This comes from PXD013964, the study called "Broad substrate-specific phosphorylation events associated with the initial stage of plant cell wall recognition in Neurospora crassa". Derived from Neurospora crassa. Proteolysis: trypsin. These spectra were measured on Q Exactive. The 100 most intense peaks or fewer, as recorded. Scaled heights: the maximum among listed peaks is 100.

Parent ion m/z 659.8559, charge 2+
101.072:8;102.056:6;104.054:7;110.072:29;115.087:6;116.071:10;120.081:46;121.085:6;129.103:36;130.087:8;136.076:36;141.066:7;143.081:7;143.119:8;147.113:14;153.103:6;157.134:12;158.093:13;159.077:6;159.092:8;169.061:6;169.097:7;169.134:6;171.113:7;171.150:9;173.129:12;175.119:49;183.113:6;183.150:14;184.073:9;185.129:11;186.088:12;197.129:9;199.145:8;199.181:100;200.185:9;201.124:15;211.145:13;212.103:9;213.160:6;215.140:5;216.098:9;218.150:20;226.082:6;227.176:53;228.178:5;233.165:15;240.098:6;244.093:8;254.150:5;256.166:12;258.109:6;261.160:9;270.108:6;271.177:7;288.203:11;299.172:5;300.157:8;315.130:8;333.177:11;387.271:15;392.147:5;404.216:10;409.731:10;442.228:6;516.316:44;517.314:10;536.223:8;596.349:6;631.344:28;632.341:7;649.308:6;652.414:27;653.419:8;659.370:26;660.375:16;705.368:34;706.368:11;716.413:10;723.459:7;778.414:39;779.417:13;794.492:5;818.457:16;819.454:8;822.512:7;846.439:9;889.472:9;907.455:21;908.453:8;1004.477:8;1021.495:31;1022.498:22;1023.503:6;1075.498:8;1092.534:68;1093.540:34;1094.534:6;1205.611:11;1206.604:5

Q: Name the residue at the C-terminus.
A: Residue: arginine (R).

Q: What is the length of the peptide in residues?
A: 11 residues in total.

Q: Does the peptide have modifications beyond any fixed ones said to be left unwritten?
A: No modification to report.

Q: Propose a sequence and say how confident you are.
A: ILANEFDEVLR (0.99)

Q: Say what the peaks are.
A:
175.119,y1
288.203,y2
387.271,y3
516.316,y4
631.344,y5
778.414,y6
907.455,y7
1021.495,y8
1092.534,y9
1205.611,y10
227.176,b2
158.093,y1-NH3
271.177,y2-NH3
1004.477,y8-NH3
1075.498,y9-NH3
199.181,a2
157.134,LA-CO internal
185.129,LA internal
186.088,AN internal
213.160,VL internal
216.098,NE-CO internal
226.082,NE-H2O internal
244.093,NE internal
299.172,LAN internal
315.130,ANE internal
392.147,EFD internal
102.056,immonium E
120.081,immonium F
121.085,immonium F isotope
200.185,a2 isotope
228.178,b2 isotope
779.417,y6 isotope
908.453,y7 isotope
1022.498,y8 isotope
1023.503,y8 2nd isotope
1093.540,y9 isotope
1094.534,y9 2nd isotope
1206.604,y10 isotope

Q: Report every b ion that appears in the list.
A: b2.

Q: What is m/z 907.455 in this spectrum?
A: You are looking at y7 at m/z 907.455, which corresponds to the last 7 residues (EFDEVLR), charge 1+.

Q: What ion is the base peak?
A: For m/z 199.181, the assignment is a2: the first 2 residues (IL), charge 1+, minus CO.

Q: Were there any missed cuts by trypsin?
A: No, none.